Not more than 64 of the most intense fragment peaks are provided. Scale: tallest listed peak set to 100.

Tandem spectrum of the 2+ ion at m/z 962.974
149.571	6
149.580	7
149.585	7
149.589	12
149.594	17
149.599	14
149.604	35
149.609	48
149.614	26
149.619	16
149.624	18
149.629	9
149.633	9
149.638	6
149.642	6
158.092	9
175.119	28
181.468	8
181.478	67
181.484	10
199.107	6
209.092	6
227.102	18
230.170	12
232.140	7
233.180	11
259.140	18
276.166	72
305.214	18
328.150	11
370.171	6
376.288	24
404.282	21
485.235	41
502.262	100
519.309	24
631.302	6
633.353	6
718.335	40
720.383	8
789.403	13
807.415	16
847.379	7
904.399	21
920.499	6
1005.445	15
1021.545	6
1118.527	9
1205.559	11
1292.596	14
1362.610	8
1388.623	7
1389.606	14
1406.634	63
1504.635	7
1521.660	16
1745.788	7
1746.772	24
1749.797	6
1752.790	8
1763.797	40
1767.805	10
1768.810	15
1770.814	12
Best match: [TMTpro]-VDNSSLTGESEPQ[Deamidated]TR
Certainty: confident
Annotated peaks:
149.571	6 <?>
149.580	7 <?>
149.585	7 <?>
149.589	12 <?>
149.594	17 <?>
149.599	14 <?>
149.604	35 <?>
149.609	48 <?>
149.614	26 <?>
149.619	16 <?>
149.624	18 <?>
149.629	9 <?>
149.633	9 <?>
149.638	6 <?>
149.642	6 <?>
158.092	9 <y1-NH3+>
175.119	28 <y1+>
181.468	8 <?>
181.478	67 <?>
181.484	10 <?>
199.107	6 <internal-EP-CO>
209.092	6 <internal-EP-H2O>
227.102	18 <internal-EP>
230.170	12 <?>
232.140	7 <?>
233.180	11 <?>
259.140	18 <y2-NH3+>
276.166	72 <y2+>
305.214	18 <intact tag>
328.150	11 <internal-PQ[Deamidated]T>
370.171	6 <?>
376.288	24 <a1+>
404.282	21 <b1+>
485.235	41 <y4-NH3+>
502.262	100 <y4+>
519.309	24 <b2+>
631.302	6 <y5+>
633.353	6 <b3+>
718.335	40 <y6+>
720.383	8 <b4+>
789.403	13 <b5-H2O+>
807.415	16 <b5+>
847.379	7 <y7+>
904.399	21 <y8+>
920.499	6 <b6+>
1005.445	15 <y9+>
1021.545	6 <b7+>
1118.527	9 <y10+>
1205.559	11 <y11+>
1292.596	14 <y12+>
1362.610	8 <?>
1388.623	7 <y13-H2O+>
1389.606	14 <y13-NH3+>
1406.634	63 <y13+>
1504.635	7 <y14-NH3+>
1521.660	16 <y14+>
1745.788	7 <?>
1746.772	24 <?>
1749.797	6 <?>
1752.790	8 <?>
1763.797	40 <?>
1767.805	10 <?>
1768.810	15 <?>
1770.814	12 <?>

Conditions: Organisms in this study: Homo sapiens and Mus musculus. Sample details: run type: fraction series; material: hippocampus; tmt channels: wild type and Crbn knockout mice (4 each); fraction: 4. The peptides come from proteins digested with trypsin. Peptides were fragmented with HCD and the spectra were recorded on Orbitrap Eclipse.